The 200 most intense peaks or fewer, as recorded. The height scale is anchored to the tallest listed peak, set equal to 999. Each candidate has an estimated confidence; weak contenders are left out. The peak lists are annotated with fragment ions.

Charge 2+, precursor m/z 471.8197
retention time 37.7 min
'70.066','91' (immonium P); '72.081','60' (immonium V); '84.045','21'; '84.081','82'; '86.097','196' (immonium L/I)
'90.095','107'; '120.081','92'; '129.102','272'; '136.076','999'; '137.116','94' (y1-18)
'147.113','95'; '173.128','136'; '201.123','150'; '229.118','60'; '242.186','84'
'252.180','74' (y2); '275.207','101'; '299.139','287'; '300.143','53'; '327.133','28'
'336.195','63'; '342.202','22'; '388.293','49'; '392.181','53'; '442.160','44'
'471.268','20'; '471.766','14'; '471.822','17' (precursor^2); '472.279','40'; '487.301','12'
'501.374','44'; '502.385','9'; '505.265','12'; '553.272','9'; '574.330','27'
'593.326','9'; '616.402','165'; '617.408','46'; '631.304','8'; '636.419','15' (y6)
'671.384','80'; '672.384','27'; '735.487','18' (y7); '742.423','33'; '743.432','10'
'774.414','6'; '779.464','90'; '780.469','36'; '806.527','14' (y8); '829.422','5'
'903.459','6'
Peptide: K(+8)AVAISLPK(+8) 0.75 or SLLAGLLKK 0.10
More than one sequence is compatible with the scan.
Observed mass: 941.625 Da

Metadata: The sample analysed here came from Mus musculus. Sample details: material: nuclear extract; extract: GFP-trap immunoprecipitate. Enzyme: trypsin. Acquisition details: instrument Q Exactive HF-X, fragmentation HCD.